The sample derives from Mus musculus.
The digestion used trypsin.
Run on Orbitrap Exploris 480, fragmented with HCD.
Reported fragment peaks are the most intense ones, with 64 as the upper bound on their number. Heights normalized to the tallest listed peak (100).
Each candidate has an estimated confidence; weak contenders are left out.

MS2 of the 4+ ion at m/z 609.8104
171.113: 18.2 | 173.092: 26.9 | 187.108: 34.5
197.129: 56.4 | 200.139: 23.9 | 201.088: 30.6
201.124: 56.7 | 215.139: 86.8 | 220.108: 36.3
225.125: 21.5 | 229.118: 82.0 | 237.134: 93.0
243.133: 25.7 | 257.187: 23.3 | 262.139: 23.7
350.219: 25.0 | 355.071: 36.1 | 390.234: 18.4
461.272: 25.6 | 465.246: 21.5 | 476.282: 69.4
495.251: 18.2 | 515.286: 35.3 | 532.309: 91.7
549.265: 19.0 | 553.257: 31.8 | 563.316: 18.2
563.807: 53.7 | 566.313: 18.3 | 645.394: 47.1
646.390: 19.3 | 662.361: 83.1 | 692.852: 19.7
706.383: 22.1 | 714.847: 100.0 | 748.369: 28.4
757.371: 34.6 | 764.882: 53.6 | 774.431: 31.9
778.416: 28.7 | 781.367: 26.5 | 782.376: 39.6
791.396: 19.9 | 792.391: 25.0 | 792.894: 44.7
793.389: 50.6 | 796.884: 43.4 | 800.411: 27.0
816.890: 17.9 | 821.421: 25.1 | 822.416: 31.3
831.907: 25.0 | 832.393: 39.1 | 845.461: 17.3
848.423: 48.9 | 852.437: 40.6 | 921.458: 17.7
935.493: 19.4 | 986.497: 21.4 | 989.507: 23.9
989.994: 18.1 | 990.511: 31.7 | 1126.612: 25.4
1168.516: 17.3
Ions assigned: y2 262.139; y3 390.234; y4 461.272; y5 532.309; y6 645.394; y7 774.431; y18 2+ 986.497; b2 237.134; b3 350.219; b4 465.246; b6 706.383; b13 2+ 714.847; b15 2+ 831.907; y3-NH3 2+ 187.108; y5-NH3 515.286
Match: VHLDIQVGEHANDYAEIAAKDK - almost certain
PTMs: none
Chemical formula: C106H166N30O36
Monoisotopic mass: 2435.2081 Da
Precursor error: +1.8 ppm
Matched intensity: 27%
Bonds covered: 11 of 21
From protein: Transmembrane emp24 domain-containing protein 9 (Tmed9, Q99KF1)
Organism: Mus musculus
Precursor neutral mass: 2435.212 Da
Order not shown by the fragments: V1-H2, I5-Q6, V7-D13, Y14-A15, D21-K22